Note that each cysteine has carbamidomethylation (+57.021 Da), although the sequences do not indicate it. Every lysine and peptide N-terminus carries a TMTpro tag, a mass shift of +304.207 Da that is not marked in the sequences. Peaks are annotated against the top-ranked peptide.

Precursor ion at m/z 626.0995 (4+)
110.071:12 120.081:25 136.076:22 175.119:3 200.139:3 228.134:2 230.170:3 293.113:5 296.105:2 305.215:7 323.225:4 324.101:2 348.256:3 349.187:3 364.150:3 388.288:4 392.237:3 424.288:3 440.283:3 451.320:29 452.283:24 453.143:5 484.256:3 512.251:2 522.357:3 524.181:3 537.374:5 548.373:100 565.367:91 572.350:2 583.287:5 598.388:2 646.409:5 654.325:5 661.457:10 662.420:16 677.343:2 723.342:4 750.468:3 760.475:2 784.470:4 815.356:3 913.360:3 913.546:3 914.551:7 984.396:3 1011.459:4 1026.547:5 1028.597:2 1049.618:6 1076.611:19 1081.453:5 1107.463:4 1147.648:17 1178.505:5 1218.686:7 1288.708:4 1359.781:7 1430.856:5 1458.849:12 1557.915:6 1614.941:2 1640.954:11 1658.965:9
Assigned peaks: y1 at 451.320 | y2 at 548.373 | y3 at 661.457 | b1 at 452.283 | b2 at 565.367 | b3 at 662.420 | b6 at 913.546 | b7 at 1076.611 | b8 at 1147.648 | b9 at 1218.686 | a1 at 424.288 | a2 at 537.374 | internal YE at 293.113 | internal CY-CO at 296.105 | internal CY at 324.101 | internal PPPG at 349.187 | internal YEA at 364.150 | internal CYE at 453.143 | internal PPPGY at 512.251 | internal ACYE at 524.181 | internal PPPGYA at 583.287 | immonium F at 120.081 | immonium Y at 136.076 | whole tag at 305.215
Peptide call: FLPPPGYAACYEAVLPK - 0.99
Modifications: only the fixed ones
Elemental formula: C107[13C]14H183N21[15N]4O29S
Share of listed intensity explained: 70%
Backbone bonds with an ion: 10 of 16
Source protein: Ryanodine receptor 2 (Ryr2, B0LPN4)
Protein positions: 806-822
Protein's organism: Rattus norvegicus

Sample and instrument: The sample is from Rattus norvegicus. Experimental condition: material: hippocampus; time: young adult (8 weeks old at start); tmt mix: ethanol gavage and water gavage rats; fraction: 15. Digestion enzyme: trypsin. The measurements were made on Q Exactive HF.